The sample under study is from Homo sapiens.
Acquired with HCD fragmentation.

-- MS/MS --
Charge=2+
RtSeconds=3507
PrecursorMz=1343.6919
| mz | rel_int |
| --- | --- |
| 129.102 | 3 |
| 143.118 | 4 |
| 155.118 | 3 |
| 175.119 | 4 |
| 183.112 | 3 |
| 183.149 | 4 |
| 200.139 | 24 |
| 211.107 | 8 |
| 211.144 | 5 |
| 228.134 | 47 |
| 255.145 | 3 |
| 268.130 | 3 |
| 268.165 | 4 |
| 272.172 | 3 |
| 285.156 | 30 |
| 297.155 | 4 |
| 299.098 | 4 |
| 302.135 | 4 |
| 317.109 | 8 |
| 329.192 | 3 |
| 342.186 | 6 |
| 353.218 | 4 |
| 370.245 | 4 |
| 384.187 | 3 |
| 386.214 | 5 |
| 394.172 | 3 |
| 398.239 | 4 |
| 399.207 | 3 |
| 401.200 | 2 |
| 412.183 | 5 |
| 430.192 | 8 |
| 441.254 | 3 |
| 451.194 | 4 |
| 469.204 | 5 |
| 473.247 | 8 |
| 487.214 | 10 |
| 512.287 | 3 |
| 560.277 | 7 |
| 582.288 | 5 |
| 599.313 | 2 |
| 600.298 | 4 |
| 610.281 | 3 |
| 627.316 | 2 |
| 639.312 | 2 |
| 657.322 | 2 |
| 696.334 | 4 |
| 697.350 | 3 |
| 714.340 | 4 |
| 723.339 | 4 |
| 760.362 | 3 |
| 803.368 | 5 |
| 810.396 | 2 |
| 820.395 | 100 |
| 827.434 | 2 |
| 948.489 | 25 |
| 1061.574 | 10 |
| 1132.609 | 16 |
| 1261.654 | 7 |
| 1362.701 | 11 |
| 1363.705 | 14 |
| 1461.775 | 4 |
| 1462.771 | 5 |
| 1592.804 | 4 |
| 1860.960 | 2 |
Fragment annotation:
175.12	y1
272.17	y2
329.19	y3
386.21	y4
473.25	y5
560.28	y6
723.34	y7
820.40	y8
948.49	y9
1061.57	y10
1132.61	y11
1261.65	y12
1362.70	y13
1461.78	y14
1592.80	y15
228.13	b2
285.16	b3
398.24	b4
512.29	b6
599.31	b7
714.34	b8
255.15	y2-NH3
803.37	y8-NH3
211.11	b2-NH3
268.13	b3-NH3
582.29	b7-NH3
696.33	b8-H2O
810.40	b9-NH3
200.14	a2
370.25	a4
183.15	internal PL-CO
211.14	internal PL
268.17	internal LGP
302.14	internal TEA
317.11	internal GGSD
342.19	internal PLM
399.21	internal GPLM
401.20	internal VTEA
441.25	internal PLMV
1363.71	y13 iso1
1462.77	y14 iso1
Best match: NIGIGGSDLGPLMVTEALKPYSSGGPR
Estimated confidence: almost certain, 99%
Lower-ranked matches: none found
Calculated mass: 2685.3796 Da | Precursor mass error: -3.9 ppm | Intensity explained: 83% | Protein match: Glucose-6-phosphate isomerase (GPI, P06744) | Position in protein: 154-180 | Taxon: Homo sapiens | Neutral mass: 2685.369 Da | Residues whose order the peaks leave open: N1-I2, L9-L12